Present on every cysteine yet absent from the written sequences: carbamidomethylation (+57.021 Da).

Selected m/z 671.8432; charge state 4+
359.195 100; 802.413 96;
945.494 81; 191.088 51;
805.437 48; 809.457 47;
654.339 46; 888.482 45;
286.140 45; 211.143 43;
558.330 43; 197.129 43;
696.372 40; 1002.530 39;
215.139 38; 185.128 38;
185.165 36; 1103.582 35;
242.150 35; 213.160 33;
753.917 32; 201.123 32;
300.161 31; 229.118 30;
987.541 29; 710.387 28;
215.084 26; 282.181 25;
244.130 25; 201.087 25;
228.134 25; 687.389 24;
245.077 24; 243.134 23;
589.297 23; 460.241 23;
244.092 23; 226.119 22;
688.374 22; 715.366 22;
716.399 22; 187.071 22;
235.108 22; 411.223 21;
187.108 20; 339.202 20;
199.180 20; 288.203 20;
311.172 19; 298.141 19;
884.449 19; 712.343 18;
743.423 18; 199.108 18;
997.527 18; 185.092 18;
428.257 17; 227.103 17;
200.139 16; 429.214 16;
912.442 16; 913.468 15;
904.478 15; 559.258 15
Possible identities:
1. VPLAEWLLADACEITSLDEAALQR, probability 0.90
Error: -3.4 ppm | Backbone bonds with an ion: 8 of 23 | Organism: Streptomyces rimosus
Fragment matches:
359.195 100 [none]; 802.413 96 [y7];
945.494 81 [none]; 191.088 51 [none];
805.437 48 [none]; 809.457 47 [b7];
654.339 46 [none]; 888.482 45 [none];
286.140 45 [none]; 211.143 43 [none];
558.330 43 [y5]; 197.129 43 [b2];
696.372 40 [b6]; 1002.530 39 [y9];
215.139 38 [none]; 185.128 38 [none];
185.165 36 [none]; 1103.582 35 [y10];
242.150 35 [none]; 213.160 33 [none];
753.917 32 [none]; 201.123 32 [none];
300.161 31 [none]; 229.118 30 [none];
987.541 29 [none]; 710.387 28 [none];
215.084 26 [none]; 282.181 25 [none];
244.130 25 [none]; 201.087 25 [none];
228.134 25 [none]; 687.389 24 [y6];
245.077 24 [none]; 243.134 23 [none];
589.297 23 [none]; 460.241 23 [none];
244.092 23 [none]; 226.119 22 [none];
688.374 22 [none]; 715.366 22 [none];
716.399 22 [none]; 187.071 22 [none];
235.108 22 [none]; 411.223 21 [none];
187.108 20 [none]; 339.202 20 [none];
199.180 20 [none]; 288.203 20 [none];
311.172 19 [none]; 298.141 19 [none];
884.449 19 [none]; 712.343 18 [none];
743.423 18 [none]; 199.108 18 [none];
997.527 18 [none]; 185.092 18 [none];
428.257 17 [none]; 227.103 17 [none];
200.139 16 [none]; 429.214 16 [none];
912.442 16 [none]; 913.468 15 [none];
904.478 15 [none]; 559.258 15 [none]

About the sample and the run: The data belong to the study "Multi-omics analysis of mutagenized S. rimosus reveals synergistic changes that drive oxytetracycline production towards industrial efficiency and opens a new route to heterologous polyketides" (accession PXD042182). The sample was prepared from Streptomyces rimosus subsp. rimosus. Sample conditions: material: cells. Digestion enzyme: trypsin. Acquisition instrument: Q Exactive HF. Where isotope peaks gave a fragment's charge, it was converted to its singly charged m/z.